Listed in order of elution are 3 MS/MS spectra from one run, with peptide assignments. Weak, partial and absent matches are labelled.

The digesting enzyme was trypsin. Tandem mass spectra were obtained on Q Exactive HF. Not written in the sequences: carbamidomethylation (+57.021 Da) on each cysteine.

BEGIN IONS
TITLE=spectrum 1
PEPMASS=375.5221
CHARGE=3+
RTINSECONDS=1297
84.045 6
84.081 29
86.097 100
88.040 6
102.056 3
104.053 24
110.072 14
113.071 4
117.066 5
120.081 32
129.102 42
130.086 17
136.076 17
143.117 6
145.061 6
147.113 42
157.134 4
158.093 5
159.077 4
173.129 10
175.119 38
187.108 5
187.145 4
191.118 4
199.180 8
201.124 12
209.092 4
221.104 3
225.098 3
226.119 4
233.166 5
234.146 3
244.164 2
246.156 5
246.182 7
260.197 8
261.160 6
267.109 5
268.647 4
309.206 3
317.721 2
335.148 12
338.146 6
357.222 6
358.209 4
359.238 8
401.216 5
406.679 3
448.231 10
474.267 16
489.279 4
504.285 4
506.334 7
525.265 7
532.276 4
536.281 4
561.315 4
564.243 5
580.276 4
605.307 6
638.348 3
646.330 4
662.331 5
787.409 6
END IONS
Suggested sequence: AEHPEIICR
Est. probability: 0.70
Also possible: something unlisted (confidence 0.30)
Precursor neutral mass: 1123.544 Da
Peak labels: imm. E-H2O 84.045, imm. L/I 86.097, imm. E 102.056, imm. H 110.072, y1-NH3 158.093, y1 175.119, y2 335.148, b3 338.146, y3 448.231, y4 561.315, b5 564.243, y6 787.409

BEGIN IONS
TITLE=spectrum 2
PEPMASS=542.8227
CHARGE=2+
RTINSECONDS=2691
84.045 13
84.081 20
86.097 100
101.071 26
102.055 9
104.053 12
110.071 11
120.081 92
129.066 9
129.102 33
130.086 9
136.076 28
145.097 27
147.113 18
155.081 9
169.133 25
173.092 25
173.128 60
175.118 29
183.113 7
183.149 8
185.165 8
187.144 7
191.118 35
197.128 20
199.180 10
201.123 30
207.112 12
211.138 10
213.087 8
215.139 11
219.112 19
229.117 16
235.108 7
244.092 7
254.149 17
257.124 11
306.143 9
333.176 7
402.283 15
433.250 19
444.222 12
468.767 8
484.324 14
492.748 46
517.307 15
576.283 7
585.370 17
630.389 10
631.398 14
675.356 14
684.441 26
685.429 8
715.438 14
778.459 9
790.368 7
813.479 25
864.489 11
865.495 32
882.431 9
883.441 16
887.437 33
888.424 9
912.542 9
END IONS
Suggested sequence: AGQILIDGVAK
Est. probability: 0.50
Also possible: TLGSANLPLAK (confidence 0.10); something unlisted (confidence 0.40)
More than one peptide fits the precursor and some of the fragments.
Precursor neutral mass: 1083.631 Da
Peak labels under the best match: imm. Q-NH3 84.045, imm. K-NH3 84.081, imm. L/I 86.097, a2 101.071, b2 129.066, y1-H2O 129.102, y1-NH3 130.086, y1 147.113, y2-NH3 201.123, b3 257.124, y7 715.438

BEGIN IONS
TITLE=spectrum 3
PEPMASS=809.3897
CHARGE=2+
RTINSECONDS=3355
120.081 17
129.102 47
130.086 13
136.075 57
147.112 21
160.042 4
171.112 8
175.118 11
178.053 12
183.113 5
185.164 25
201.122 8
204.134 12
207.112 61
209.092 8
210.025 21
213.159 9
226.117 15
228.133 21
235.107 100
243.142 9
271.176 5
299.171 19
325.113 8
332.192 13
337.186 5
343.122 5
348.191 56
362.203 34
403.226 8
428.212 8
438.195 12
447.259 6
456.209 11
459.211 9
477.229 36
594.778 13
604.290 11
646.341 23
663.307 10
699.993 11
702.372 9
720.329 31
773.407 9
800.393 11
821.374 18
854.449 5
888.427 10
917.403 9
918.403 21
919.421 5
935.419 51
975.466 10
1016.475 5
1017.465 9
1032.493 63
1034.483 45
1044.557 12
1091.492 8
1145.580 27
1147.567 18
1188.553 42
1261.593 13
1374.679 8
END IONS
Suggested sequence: GVAAMPGPFADGAEAEK
Est. probability: 0.90
Explained intensity: 24%
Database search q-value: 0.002
Precursor neutral mass: 1616.765 Da
Peak labels: imm. F 120.081, a2 129.102, y1-NH3 130.086, y1 147.112, b3 228.133, a4 271.176, b4 299.171, y4-NH3 459.211, y12 2+ 594.778, y6 604.290, y9-H2O 919.421, y10-H2O 1016.475, y10-NH3 1017.465, y10 1034.483, y11 1091.492, y12 1188.553